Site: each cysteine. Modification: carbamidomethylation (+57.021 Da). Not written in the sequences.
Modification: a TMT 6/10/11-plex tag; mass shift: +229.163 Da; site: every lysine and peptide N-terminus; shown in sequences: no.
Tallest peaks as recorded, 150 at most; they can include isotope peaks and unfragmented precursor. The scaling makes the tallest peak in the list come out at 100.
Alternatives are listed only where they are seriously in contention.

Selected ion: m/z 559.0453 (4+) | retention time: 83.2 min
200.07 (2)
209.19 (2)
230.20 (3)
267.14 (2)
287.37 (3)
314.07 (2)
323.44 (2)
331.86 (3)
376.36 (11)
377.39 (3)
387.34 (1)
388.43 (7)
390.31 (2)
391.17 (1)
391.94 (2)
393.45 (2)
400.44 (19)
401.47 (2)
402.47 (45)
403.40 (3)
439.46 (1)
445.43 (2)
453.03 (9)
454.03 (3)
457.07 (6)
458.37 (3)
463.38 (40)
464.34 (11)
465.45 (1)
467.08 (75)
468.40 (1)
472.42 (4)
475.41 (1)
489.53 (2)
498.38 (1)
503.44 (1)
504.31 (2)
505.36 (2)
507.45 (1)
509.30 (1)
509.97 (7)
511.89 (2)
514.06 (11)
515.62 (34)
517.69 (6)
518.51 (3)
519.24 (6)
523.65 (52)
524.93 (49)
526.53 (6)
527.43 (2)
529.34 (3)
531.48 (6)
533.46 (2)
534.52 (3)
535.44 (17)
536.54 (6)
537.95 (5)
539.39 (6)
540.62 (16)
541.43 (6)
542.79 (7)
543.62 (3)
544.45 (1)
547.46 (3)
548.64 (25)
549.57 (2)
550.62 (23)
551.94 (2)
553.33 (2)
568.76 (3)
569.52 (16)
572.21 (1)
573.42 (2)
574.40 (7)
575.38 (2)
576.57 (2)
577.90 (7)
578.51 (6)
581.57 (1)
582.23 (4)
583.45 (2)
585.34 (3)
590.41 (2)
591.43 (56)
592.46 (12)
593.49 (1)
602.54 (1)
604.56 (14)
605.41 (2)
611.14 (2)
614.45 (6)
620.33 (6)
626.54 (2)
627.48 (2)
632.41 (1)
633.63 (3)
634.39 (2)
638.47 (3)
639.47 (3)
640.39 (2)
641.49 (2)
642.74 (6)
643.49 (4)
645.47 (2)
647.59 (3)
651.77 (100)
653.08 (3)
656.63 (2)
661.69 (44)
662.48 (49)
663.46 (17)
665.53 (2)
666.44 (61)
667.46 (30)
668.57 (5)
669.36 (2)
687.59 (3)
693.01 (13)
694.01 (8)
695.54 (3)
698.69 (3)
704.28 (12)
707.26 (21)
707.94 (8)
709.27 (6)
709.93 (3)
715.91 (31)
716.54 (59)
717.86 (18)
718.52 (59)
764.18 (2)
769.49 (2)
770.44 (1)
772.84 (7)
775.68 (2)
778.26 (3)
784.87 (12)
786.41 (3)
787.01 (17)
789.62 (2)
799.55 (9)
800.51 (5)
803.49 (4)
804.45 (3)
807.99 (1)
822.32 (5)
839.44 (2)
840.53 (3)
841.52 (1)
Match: FSAMHEFQNLHAQSK
Match confidence: confident
PTMs: only the fixed ones
Molecular formula: C94[13C]8H155N25[15N]2O27S
Theoretical neutral mass: 2232.1516 Da
Mass error: +0.2 ppm
Intensity explained: 57%
Cleavages seen: 12 of 14
Precursor neutral mass: 2232.152 Da
Ions assigned: 376.36 (y1) | 400.44 (y5²⁺) | 402.47 (b5²⁺) | 463.38 (y2) | 467.08 (b6²⁺) | 514.06 (y7²⁺) | 523.65 (y11³⁺) | 524.93 (b11³⁺) | 535.44 (b3) | 536.54 (b3 iso1) | 540.62 (b7²⁺) | 548.64 (b12³⁺) | 573.42 (y3-H2O) | 591.43 (y3) | 592.46 (y3 iso1) | 604.56 (b8²⁺) | 651.77 (y9²⁺) | 661.69 (b9²⁺) | 662.48 (y4) | 663.46 (y4 iso1) | 666.44 (b4) | 667.46 (b4 iso1) | 715.91 (y10²⁺) | 717.86 (b10²⁺) | 784.87 (y11²⁺) | 799.55 (y5) | 800.51 (y5 iso1) | 803.49 (b5)

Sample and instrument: Material from Homo sapiens was analysed. Experimental condition: run type: fraction series; strain: Jurkat; material: cells; health: T-cell acute lymphoblastic leukemia cell line; time: 4 hours; tmt channels: vehicle (DMSO) x3, ALV1 1 µM, ALV2 1 µM; fraction: 18. Digestion protease: trypsin. Fragmentation by CID; spectra measured on Orbitrap Fusion Lumos. Low-resolution MS/MS; allow 0.5 m/z on fragment masses.